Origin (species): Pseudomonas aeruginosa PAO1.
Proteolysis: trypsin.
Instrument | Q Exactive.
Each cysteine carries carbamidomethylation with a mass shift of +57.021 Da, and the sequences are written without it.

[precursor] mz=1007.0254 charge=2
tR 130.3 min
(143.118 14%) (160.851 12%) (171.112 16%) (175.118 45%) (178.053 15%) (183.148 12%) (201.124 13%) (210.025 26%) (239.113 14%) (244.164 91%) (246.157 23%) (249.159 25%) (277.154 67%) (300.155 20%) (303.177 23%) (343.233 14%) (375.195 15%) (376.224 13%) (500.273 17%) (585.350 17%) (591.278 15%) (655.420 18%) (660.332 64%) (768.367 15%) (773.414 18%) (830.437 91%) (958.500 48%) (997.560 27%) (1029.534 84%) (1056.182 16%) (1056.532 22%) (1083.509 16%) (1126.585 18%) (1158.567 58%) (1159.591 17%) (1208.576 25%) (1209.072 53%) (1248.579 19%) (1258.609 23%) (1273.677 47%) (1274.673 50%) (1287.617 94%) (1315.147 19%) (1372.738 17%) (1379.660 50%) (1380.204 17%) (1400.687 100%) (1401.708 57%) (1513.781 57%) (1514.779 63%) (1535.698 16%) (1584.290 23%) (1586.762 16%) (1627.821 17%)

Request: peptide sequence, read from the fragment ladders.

Precursor m/z = 1007.0254, charge = 2+, neutral mass = 2012.036 Da.

Stepping through the y ions from the C-terminus, beginning from water plus a proton (19.018):
y1 175.118: +156.100 = R
y2 246.157: +71.039 = A
y3 375.195: +129.038 = E
y ion 660.332: +285.137 = perhaps E + R, or V + W (order unknown)
y ion 773.414: +113.082 = L/I
y ion 830.437: +57.023 = G
y ion 958.500: +128.063 = Q
y ion 1029.534: +71.034 = A
y ion 1158.567: +129.033 = E
y ion 1287.617: +129.050 = E
y ion 1400.687: +113.070 = L/I
y ion 1513.781: +113.094 = L/I
Gap from the last y ion to MH+: 499.26 = an unassigned stretch

b ladder, read from the N-terminal end, beginning with a proton (1.007):
b2 171.112: +170.105 = perhaps A + V, or G + L/I (order unknown)
b3 300.155: +129.043 = E
b5 500.273: +200.118 = perhaps L/I + S, or T + V (order unknown)

The steps fix {170.105}E{200.118}LLEEAQGL{285.137}EAR, where a mass stands for residues that they leave open. Any L could be I.

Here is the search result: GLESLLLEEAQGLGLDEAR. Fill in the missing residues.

GL accounts for the 170.105 gap (calc. 170.106).
SL accounts for the 200.118 gap (calc. 200.116).
GLD accounts for the 285.137 gap (calc. 285.132).
The peptide's calculated mass is 2012.043 Da.

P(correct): 0.99
Labelled peaks:
143.118  a2
171.112  b2
175.118  y1
201.124  internal-SL
246.157  y2
300.155  b3
375.195  y3
500.273  b5
660.332  y6
773.414  y7
830.437  y8
958.500  y9
1029.534  y10
1158.567  y11
1287.617  y12
1400.687  y13
1513.781  y14
1514.779  y14+i